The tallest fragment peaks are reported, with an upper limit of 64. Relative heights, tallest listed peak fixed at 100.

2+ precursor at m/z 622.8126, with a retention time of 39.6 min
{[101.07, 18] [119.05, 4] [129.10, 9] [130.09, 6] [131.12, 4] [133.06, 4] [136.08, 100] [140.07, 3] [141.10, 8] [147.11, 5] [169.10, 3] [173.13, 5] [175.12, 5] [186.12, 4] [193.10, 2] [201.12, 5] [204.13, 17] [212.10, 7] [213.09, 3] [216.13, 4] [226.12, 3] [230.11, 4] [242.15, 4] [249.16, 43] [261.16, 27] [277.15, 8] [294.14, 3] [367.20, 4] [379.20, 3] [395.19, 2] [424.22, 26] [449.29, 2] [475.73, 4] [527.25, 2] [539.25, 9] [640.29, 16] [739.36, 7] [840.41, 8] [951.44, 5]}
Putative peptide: YLQTVTD(cam)YGK, probability 0.65
Ions assigned:
Imm-Q 101.07
y1-18 129.10
y1-17 130.09
Imm-Y 136.08
y1 147.11
internal TV-28 173.13
y2-18 186.12
internal TV 201.12
y2 204.13
internal QT-18 212.10
internal QT 230.11
internal LQ 242.15
a2 249.16
b2 277.15
y3 367.20
y8-18^2 475.73
y4 539.25
y5 640.29
y6 739.36
y7 840.41
y8-17 951.44

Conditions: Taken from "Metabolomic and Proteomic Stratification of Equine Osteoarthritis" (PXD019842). The sample was prepared from Equus caballus. Conditions of this sample: material: synovial fluid; extract: ProteoMiner depleted. Proteins were cut into peptides with trypsin. For these measurements the instrument was Q Exactive.